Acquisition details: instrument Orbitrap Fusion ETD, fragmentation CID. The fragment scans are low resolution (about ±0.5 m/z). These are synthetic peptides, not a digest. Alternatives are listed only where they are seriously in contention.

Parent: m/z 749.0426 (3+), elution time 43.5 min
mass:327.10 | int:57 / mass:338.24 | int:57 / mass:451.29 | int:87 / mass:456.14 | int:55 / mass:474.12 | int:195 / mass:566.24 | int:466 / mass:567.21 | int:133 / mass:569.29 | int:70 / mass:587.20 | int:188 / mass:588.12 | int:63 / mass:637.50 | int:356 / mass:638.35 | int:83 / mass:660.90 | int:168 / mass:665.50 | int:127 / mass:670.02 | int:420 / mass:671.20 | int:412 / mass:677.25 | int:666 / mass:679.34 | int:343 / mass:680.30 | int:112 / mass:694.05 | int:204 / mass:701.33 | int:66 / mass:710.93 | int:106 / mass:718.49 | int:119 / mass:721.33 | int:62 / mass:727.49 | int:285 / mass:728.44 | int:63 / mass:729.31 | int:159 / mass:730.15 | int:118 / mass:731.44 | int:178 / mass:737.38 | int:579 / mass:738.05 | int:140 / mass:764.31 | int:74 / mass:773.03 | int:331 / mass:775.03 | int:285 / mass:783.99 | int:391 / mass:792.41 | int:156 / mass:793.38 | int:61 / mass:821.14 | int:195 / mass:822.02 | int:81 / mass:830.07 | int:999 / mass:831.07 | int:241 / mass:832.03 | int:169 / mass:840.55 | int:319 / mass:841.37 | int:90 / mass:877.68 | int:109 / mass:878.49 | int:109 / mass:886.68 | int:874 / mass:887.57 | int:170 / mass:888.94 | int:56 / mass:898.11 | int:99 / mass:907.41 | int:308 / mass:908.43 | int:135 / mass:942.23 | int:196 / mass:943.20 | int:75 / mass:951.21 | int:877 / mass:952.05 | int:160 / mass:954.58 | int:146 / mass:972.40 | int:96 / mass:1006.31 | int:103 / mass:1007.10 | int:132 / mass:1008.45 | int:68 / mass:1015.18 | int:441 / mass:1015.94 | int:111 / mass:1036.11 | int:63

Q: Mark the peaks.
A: 327.10 [b3-H2O], 338.24 [y2], 451.29 [y3], 456.14 [b4-H2O], 474.12 [b4], 566.24 [y4], 567.21 [y4 iso1], 587.20 [b5], 588.12 [b5 iso1], 637.50 [y10++], 660.90 [b12-H2O++], 670.02 [b12++], 677.25 [y17+++], 679.34 [y5], 680.30 [y5 iso1], 694.05 [y11++], 701.33 [b6], 710.93 [y18+++], 718.49 [b13-H2O++], 727.49 [b13++], 729.31 [y12++], 773.03 [y13++], 775.03 [b14-H2O++], 783.99 [b14++], 792.41 [y6], 793.38 [y6 iso1], 830.07 [y14++], 840.55 [b15++], 886.68 [y15++], 888.94 [b16-H2O++], 898.11 [b16++], 907.41 [y7], 908.43 [y7 iso1], 951.21 [y16++], 954.58 [b17++], 972.40 [b9], 1008.45 [y8], 1015.18 [y17++], 1036.11 [b18++]

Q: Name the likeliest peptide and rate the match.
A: DTQELNSALHQTDLIDIYR (99%)

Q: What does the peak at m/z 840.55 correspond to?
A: That peak, m/z 840.55, is b15++: the first 15 residues (DTQELNSALHQTDLI), charge 2+.